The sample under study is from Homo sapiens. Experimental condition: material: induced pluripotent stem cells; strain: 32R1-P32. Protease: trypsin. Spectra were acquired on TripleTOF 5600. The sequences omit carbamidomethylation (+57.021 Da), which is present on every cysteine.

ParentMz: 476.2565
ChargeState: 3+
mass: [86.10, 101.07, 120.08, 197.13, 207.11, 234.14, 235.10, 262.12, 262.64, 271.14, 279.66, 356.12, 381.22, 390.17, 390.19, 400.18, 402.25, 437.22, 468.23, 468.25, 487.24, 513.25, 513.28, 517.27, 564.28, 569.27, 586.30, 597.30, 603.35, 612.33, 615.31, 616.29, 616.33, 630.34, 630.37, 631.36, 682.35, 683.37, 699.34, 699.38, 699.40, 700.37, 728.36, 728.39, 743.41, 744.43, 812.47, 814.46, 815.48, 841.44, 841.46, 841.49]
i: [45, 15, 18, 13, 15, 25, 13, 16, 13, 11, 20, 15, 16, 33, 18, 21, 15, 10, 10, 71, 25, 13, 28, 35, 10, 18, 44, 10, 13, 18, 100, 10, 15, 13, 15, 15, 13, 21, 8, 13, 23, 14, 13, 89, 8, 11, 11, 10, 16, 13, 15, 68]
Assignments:
381.22 → y3 +FSK
468.25 → y4 +S
615.31 → y5 +F
728.39 → y6 +I
841.49 → y7 +I
262.12 → b2 +NF
390.17 → b3 +Q
487.24 → b4 +P
586.30 → b5 +V
699.38 → b6 +I
812.47 → b7 +I
597.30 → y5-H2O
569.27 → b5-NH3
682.35 → b6-NH3
86.10 → imm L/I
101.07 → imm Q
120.08 → imm F
Ranking:
  NFQPVIIFSFSK (0.99)
Theoretical neutral mass: 1425.7656 Da | Bond coverage: 8 of 11 | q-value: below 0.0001 | From protein: Exosome RNA helicase MTR4 (MTREX, P42285) | Protein positions: 385-396 | Taxon: Homo sapiens | Neutral mass: 1425.748 Da